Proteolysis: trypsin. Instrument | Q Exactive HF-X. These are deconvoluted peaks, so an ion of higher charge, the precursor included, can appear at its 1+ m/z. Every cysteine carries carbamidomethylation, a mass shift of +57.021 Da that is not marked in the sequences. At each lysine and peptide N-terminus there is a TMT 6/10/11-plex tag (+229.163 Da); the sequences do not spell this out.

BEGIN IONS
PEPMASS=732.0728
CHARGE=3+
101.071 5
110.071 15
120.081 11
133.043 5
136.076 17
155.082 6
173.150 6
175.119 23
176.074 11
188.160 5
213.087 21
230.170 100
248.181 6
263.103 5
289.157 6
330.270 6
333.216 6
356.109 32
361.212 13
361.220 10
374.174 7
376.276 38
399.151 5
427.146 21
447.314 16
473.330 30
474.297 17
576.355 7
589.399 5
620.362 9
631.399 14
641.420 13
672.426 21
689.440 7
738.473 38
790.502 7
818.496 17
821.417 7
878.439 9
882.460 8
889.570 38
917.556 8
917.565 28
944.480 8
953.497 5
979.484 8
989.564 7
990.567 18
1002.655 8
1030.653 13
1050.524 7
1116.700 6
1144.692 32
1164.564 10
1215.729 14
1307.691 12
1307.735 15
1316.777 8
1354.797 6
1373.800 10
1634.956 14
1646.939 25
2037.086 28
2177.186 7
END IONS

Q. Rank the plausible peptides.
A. AKCVINATGPFTDSVR
Estimated confidence: 99%

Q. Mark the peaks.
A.
  175.119 y1
  361.220 y3
  821.417 y7
  878.439 y8
  979.484 y9
  1050.524 y10
  1164.564 y11
  818.496 b3
  917.565 b4
  1030.653 b5
  1144.692 b6
  1215.729 b7
  1316.777 b8
  1373.800 b9
  790.502 a3
  889.570 a4
  1002.655 a5
  1116.700 a6
  120.081 imm(F)
  133.043 imm(C(cam))
  230.170 cleaved tag

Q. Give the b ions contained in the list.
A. b3, b4, b5, b6, b7, b8 and b9.

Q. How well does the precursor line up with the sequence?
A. The calculated m/z is 732.0733, so the error is -0.7 ppm.

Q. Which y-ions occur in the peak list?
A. y1, y3, y7, y8, y9, y10 and y11.